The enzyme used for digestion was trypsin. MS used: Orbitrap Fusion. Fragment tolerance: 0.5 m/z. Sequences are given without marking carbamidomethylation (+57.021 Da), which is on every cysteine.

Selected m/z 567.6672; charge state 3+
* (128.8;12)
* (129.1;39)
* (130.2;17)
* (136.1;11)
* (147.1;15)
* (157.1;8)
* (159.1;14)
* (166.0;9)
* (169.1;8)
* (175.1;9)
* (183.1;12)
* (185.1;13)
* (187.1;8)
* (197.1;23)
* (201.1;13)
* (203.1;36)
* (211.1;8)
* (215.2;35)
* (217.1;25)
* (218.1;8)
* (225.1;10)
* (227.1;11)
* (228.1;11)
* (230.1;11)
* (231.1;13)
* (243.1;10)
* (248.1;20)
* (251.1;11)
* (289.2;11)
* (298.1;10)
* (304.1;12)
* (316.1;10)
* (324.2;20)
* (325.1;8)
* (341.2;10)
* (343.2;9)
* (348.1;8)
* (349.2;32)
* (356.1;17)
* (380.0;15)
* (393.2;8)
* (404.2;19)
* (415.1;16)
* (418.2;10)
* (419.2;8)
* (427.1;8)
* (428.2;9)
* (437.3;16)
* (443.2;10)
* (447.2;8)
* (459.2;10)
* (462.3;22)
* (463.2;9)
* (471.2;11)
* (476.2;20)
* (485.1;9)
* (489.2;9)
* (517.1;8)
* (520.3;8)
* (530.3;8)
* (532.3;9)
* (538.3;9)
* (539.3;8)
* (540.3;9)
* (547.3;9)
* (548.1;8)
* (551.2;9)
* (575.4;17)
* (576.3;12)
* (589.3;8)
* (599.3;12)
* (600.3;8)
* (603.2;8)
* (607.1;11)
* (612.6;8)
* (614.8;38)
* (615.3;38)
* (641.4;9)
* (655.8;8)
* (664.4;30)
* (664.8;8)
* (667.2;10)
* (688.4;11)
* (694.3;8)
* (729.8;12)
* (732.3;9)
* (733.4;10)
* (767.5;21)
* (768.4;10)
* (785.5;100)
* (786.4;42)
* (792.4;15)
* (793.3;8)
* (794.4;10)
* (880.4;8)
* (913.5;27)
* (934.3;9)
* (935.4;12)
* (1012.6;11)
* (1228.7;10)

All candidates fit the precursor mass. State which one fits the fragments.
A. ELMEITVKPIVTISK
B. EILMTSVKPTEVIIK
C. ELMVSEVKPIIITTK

C

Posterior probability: 99%
Fragment matches: 785.5 = y7, 129.1 = y1-H2O, 614.8 = y11 2+, 215.2 = a2, 349.2 = y3, 664.4 = y12 2+, 913.5 = y8, 462.3 = y4, 248.1 = y2, 356.1 = b3-H2O, 575.4 = y5, 147.1 = y1, 231.1 = y2-NH3, 729.8 = y13 2+, 688.4 = y6, 230.1 = y2-H2O, 1012.6 = y9, 243.1 = b2, 225.1 = b2-H2O, 459.2 = b8 2+, 1228.7 = y11, 175.1 = y3 2+, 463.2 = y4 isotope, 532.3 = a5, 393.2 = y7 2+